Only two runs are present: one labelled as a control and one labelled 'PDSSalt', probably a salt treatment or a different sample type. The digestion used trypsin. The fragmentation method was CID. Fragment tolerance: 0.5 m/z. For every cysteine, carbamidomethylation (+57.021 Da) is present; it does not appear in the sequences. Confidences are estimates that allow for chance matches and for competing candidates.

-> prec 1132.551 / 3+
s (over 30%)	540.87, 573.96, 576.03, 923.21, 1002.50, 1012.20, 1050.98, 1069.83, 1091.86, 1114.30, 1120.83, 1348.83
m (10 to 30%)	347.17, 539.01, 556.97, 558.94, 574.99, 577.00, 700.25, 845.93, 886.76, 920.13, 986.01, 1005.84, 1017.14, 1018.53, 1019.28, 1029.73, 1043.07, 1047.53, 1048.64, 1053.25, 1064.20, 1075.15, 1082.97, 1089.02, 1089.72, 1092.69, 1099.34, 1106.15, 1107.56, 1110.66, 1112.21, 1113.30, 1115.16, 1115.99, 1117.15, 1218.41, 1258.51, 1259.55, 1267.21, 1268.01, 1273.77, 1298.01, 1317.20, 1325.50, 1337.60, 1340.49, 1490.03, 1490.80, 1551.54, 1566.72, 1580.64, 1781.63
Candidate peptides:
  STLDPSVYGDQSSTITEDQIQQNLEEGLTVK	90%
Calculated mass: 3394.6264 Da
Explained intensity: 28%
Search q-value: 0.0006
Precursor neutral mass: 3394.631 Da
Residues whose order the peaks leave open: S1-D4, P5-V7, G9-Q11, T14-I15, T16-E17, D18-I20, N23-L28, T29-K31
Marked peaks: 347.17 (y3+), 700.25 (b7+), 923.21 (y16++), 1002.50 (y9+), 1029.73 (y18++), 1069.83 (b20++), 1117.15 (y20++), 1258.51 (y11+), 1259.55 (y11+ 13C), 1267.21 (y23++), 1337.60 (b13+), 1348.83 (y24++), 1490.03 (y27++), 1551.54 (b15+), 1566.72 (b29-H2O++), 1781.63 (b17+)